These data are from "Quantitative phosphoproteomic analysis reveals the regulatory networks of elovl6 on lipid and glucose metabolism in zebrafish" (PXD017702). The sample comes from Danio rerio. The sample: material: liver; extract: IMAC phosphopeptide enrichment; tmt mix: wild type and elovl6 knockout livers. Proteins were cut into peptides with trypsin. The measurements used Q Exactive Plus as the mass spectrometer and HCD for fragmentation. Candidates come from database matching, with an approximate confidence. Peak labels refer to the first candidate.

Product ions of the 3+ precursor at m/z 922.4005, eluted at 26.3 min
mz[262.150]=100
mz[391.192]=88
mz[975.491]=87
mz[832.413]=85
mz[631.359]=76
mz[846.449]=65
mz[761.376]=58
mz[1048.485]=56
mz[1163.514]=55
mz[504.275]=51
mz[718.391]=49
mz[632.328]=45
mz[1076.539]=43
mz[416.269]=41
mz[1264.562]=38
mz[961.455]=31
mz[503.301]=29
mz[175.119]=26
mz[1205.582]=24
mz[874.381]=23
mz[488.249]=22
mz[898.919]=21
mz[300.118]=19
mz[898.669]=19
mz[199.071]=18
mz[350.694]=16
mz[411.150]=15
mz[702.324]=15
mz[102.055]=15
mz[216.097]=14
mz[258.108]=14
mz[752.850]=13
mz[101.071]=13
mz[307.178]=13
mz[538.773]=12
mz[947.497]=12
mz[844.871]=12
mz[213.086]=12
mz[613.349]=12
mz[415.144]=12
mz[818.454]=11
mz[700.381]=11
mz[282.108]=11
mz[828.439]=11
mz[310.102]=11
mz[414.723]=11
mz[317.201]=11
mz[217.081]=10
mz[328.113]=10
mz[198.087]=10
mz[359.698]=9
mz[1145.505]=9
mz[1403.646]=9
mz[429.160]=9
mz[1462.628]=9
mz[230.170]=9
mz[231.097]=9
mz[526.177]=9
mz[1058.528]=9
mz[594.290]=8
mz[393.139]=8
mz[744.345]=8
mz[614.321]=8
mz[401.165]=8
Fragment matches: 175.119 [y1], 262.150 [y2], 391.192 [y3], 504.275 [y4], 632.328 [y5], 761.376 [y6], 832.413 [y7], 961.455 [y8], 1048.485 [y9], 1163.514 [y10], 1264.562 [y11], 317.201 [b1], 416.269 [b2], 503.301 [b3], 631.359 [b4], 718.391 [b5], 846.449 [b6], 975.491 [b7], 1076.539 [b8], 1205.582 [b9], 614.321 [y5-H2O], 744.345 [y6-NH3], 1145.505 [y10-H2O], 1462.628 [y13-H3PO4], 613.349 [b4-H2O], 700.381 [b5-H2O], 828.439 [b6-H2O], 1058.528 [b8-H2O], 1403.646 [b11-H3PO4], 818.454 [a6], 947.497 [a7], 198.087 [internal SQ-H2O], 199.071 [internal TD-H2O], 213.086 [internal ET-H2O], 216.097 [internal SQ], 217.081 [internal TD], 231.097 [internal ET], 258.108 [internal QE], 101.071 [imm Q], 102.055 [imm E], 230.170 [intact tag]
Candidate: (+229.16)-SVSQSQETES(+79.97)ETDSEAEQIESR
How sure: confident, 99%
Next best: none found
Molecular formula: C103[13C]4H175N29[15N]O53P; Monoisotopic mass: 2764.1763 Da; Mass error: +1.2 ppm; Explained intensity: 81%; Bond coverage: 20 of 21; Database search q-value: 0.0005; Protein match: Perilipin (plin2, F1QWT0); Residues: 303-324; Organism: Danio rerio; Order not fixed by the main ion series: S10-E11